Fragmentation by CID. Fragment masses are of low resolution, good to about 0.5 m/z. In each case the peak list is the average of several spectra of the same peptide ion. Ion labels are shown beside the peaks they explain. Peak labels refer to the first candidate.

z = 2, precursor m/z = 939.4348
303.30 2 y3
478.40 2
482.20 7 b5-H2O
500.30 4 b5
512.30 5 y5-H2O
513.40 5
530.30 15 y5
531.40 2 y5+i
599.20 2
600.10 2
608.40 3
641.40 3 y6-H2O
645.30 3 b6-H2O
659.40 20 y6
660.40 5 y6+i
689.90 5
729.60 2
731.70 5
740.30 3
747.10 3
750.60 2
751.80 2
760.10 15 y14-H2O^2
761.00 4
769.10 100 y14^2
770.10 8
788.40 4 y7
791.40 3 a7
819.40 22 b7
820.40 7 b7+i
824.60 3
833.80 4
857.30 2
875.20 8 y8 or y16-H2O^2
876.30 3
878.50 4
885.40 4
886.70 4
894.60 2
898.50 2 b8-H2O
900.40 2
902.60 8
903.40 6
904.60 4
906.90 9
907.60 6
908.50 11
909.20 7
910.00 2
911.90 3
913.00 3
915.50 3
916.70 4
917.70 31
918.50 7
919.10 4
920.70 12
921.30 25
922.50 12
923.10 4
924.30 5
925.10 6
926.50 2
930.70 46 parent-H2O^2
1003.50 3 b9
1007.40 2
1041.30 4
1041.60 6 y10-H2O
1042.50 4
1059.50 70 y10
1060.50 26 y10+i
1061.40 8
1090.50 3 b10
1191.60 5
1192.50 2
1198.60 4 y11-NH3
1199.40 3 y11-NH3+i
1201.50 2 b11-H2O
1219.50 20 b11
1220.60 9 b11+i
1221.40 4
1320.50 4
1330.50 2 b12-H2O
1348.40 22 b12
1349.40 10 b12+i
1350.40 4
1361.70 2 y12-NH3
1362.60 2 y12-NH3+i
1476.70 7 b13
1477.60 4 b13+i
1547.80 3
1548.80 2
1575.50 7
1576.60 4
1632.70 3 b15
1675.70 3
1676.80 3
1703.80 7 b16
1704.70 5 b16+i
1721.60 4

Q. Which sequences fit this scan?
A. Q(pyro)TEGTYRPSSEEQVGAR
ID confidence: 0.99
Competing matches: -

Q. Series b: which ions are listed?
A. b5, b7, b9, b10, b11, b12, b13, b15 and b16.

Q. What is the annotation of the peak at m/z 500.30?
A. m/z 500.30 is labelled b5, which refers to the first 5 residues (QTEGT), charge 1+.

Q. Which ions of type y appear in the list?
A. y3, y5, y6, y7, y10 and y14.